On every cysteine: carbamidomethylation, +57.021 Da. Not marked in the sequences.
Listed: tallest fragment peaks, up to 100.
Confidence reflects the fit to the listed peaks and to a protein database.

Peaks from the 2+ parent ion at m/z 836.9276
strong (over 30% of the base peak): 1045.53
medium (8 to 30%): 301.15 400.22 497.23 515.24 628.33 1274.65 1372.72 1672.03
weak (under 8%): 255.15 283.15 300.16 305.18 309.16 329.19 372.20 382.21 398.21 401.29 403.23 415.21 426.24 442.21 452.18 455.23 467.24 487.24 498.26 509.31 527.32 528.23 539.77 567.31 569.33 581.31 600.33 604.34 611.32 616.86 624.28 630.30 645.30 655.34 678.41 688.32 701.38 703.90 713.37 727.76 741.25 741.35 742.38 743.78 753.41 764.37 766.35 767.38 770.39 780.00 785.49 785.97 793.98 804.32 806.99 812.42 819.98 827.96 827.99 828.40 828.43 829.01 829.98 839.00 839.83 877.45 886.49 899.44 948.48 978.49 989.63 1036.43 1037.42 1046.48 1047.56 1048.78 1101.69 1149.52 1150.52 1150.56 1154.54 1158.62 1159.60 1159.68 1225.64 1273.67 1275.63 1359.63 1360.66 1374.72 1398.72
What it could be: {"(carb)-GTVVDIPALCDALASK": "90%"}
Calculated monoisotopic mass: 1671.8502 Da
Bond coverage: 8 of 15
Measured neutral mass: 1671.841 Da
Order taken from the database: G1-V3, C10-L13, A14-K16
Explained peaks:
b3: 301.15
y3: 305.18
b4-H2O: 382.21
b4: 400.22
int(PALC): 442.21
b5-H2O: 497.23
b5: 515.24
b6: 628.33
y7: 764.37
parent-NH3++: 828.43
y8: 877.45
y9: 948.48
y10: 1045.53
y11: 1158.62
y12: 1273.67
y13: 1372.72

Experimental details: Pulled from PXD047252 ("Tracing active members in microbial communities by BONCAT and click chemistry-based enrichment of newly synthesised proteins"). Species in the dataset: Saccharomyces cerevisiae and Escherichia coli str. K-12 substr. W3110. Conditions of this sample: extract: newly synthesised protein eluate (amino acid-blocked streptavidin beads). enzyme=trypsin. The instrument used was Bruker Daltonics timsTOF series.